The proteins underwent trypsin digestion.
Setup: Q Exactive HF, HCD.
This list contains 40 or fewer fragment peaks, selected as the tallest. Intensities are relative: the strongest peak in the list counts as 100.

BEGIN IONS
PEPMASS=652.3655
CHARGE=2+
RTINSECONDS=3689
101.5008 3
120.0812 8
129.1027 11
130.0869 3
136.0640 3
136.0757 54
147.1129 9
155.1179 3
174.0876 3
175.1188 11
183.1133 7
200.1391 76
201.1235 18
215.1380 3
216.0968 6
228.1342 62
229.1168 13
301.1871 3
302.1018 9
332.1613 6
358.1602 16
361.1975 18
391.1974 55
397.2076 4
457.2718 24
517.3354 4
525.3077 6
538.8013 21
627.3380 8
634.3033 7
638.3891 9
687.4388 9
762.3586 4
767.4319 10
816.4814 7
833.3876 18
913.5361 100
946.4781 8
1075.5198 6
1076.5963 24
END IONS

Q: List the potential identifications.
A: NLYPEGIKIEK
Confidence: 99%

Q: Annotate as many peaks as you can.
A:
  147.1129 y1 +K
  517.3354 y4 +KIE
  687.4388 y6 +GI
  816.4814 y7 +E
  913.5361 y8 +P
  457.2718 y8^2
  1076.5963 y9 +Y
  538.8013 y9^2
  228.1342 b2 +NL
  391.1974 b3 +Y
  129.1027 y1-H2O
  130.0869 y1-NH3
  200.1391 a2
  397.2076 int. PEGI
  638.3891 int. PEGIKI
  136.0757 Imm-Y
Looks chimeric with: DIEIAQQAEMR/2 at m/z 652.31, with y1 175.1188, b2 229.1168, b3 358.1602, y6 762.3586, y7 833.3876, y8 946.4781, y9 1075.5198